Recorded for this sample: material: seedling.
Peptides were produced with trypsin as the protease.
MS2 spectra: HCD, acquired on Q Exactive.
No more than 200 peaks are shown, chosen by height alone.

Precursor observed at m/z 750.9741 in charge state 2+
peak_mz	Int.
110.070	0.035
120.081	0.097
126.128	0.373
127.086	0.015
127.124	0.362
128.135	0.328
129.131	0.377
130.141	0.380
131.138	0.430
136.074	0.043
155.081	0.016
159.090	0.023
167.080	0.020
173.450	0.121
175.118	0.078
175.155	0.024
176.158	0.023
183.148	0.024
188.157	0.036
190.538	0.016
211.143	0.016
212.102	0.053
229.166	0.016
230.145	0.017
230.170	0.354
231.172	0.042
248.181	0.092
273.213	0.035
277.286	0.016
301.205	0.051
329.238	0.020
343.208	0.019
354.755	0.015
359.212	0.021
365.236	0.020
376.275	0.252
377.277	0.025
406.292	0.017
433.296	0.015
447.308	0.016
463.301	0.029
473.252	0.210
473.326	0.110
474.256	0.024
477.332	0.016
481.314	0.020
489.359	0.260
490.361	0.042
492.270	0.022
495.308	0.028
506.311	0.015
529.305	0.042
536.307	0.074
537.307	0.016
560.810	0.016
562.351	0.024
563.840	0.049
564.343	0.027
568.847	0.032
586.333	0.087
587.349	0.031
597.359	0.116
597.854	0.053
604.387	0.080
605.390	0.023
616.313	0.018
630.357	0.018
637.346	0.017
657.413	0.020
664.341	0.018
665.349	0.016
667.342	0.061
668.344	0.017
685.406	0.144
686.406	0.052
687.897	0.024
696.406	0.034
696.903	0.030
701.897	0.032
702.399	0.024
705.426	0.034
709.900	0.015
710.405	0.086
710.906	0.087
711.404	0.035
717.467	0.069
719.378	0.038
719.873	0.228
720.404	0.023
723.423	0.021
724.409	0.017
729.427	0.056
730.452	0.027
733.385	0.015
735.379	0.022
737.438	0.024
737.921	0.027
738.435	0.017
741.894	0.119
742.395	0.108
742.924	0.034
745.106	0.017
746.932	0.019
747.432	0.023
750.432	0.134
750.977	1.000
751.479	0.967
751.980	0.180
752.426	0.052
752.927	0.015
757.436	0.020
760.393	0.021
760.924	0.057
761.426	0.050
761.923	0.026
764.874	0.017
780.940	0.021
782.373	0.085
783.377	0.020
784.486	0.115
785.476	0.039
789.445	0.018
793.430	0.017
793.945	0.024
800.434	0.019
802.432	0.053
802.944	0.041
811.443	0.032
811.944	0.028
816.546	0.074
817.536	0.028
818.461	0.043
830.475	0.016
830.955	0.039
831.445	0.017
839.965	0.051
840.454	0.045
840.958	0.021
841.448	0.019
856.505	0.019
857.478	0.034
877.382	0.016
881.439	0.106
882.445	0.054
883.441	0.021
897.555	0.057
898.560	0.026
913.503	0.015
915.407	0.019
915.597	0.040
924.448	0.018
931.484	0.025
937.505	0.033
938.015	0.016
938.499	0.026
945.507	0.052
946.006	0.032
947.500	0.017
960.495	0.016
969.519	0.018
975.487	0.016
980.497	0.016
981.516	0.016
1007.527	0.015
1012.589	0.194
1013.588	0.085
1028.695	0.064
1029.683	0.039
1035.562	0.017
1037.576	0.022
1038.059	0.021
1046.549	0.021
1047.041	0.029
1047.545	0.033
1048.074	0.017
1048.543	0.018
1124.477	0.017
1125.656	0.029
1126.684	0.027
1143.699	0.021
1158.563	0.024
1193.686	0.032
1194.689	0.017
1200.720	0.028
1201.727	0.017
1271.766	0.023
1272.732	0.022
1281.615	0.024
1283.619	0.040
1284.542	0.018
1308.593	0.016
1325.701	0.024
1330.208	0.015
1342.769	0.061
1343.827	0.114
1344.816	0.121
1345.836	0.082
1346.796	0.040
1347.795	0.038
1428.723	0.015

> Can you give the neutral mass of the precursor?
1499.934 Da. Working: subtract the proton mass 1.00728 from the m/z, then multiply by 2.

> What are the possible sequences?
[+229.1629]-AGDLVVIDLK[+229.1629]
Probability correct: 0.99
Lower-ranked matches: none in contention

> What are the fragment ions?
376.275 = y1 +K[+229.1629], 489.359 = y2 +L, 604.387 = y3 +D, 717.467 = y4 +I, 816.546 = y5 +V, 915.597 = y6 +V, 1028.695 = y7 +L, 1143.699 = y8 +D, 1200.720 = y9 +G, 301.205 = b1 +[+229.1629]-A, 473.252 = b3 +GD, 586.333 = b4 +L, 685.406 = b5 +V, 784.486 = b6 +V, 897.555 = b7 +I, 1012.589 = b8 +D, 1125.656 = b9 +L, 587.349 = y3-NH3, 1126.684 = y8-NH3, 563.840 = y8-NH3^2, 273.213 = a1, 657.413 = a5, 230.170 = cleaved tag, 126.128 = reporter, 127.124 = reporter, 128.135 = reporter, 129.131 = reporter, 130.141 = reporter, 131.138 = reporter, 231.172 = cleaved tag iso1, 377.277 = y1 iso1, 474.256 = b3 iso1, 490.361 = y2 iso1, 564.343 = y8-NH3^2 iso1, 605.390 = y3 iso1, 686.406 = b5 iso1, 898.560 = b7 iso1, 1013.588 = b8 iso1, 1201.727 = y9 iso1

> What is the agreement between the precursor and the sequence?
The calculated m/z is 750.9737, so the error is +0.5 ppm.

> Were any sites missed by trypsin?
None.